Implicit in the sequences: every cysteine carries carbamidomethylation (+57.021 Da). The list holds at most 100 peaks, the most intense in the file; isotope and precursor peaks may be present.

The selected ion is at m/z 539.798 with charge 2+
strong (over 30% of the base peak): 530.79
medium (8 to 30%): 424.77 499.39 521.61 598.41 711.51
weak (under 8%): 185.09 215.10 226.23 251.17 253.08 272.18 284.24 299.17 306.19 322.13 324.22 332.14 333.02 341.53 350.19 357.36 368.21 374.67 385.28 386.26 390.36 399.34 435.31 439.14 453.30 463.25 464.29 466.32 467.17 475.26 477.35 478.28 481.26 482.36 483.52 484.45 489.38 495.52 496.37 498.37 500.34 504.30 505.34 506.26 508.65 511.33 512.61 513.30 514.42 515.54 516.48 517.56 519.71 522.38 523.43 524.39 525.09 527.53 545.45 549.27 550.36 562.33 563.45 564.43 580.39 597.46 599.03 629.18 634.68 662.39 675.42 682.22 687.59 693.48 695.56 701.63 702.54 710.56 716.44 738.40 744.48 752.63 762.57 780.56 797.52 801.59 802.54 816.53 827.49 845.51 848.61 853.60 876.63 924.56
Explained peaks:
b3-H2O 350.19
y3 386.26
y7 2+ 424.77
b4-H2O 463.25
b4-H2O M+1 464.29
y8 2+ 475.26
b4 481.26
b4 M+1 482.36
y4 499.39
y4 M+1 500.34
prec-H2O 2+ 530.79
b5-H2O 562.33
b5-H2O M+1 563.45
y5 598.41
b6-H2O 675.42
y6 711.51
Candidate: ETHLVISNR(+10)
ID confidence: 99%
Modified residues: a heavy SILAC label on R9 | Elemental formula: C39[13C]6H77N11[15N]4O15 | Share of listed intensity explained: 69% | Cleavages seen: 6 of 8 | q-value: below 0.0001 | Measured neutral mass: 1077.581 Da

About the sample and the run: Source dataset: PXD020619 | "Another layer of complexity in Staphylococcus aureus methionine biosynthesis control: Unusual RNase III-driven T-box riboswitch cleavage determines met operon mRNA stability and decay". The material is from Staphylococcus aureus subsp. aureus str. Newman. Proteins were cut into peptides with trypsin. Fragmented by CID. Expect fragment mass errors of up to 0.5 m/z.